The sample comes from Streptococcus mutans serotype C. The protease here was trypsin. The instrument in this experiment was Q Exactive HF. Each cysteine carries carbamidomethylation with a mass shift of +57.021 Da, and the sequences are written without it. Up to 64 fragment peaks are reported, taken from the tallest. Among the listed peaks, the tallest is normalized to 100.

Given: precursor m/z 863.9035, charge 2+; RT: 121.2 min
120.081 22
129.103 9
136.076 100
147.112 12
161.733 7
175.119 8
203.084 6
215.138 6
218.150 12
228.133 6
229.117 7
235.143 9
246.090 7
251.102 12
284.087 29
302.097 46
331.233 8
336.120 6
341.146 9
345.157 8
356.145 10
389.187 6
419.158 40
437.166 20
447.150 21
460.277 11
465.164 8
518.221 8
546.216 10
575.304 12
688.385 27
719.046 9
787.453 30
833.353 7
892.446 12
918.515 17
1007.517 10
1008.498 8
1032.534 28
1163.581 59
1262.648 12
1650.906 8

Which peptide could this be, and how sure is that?
EGDYVMNMVLDEIAK
Match probability: 99%

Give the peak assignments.
129.10 [y1-H2O]; 136.08 [imm(Y)]; 147.11 [y1]; 218.15 [y2]; 229.12 [int LD]; 246.09 [int MN]; 284.09 [b3-H2O]; 302.10 [b3]; 331.23 [y3]; 336.12 [int GDY]; 345.16 [int VMN]; 437.17 [a4]; 447.15 [b4-H2O]; 460.28 [y4]; 465.16 [b4]; 546.22 [b5-H2O]; 575.30 [y5]; 688.39 [y6]; 787.45 [y7]; 1032.53 [y9]; 1163.58 [y10]; 1262.65 [y11]

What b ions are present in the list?
b3 and b4.

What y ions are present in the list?
y1, y2, y3, y4, y5, y6, y7, y9, y10 and y11.

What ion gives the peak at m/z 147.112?
The ion at m/z 147.112 is y1, corresponding to the last residue (K), charge 1+.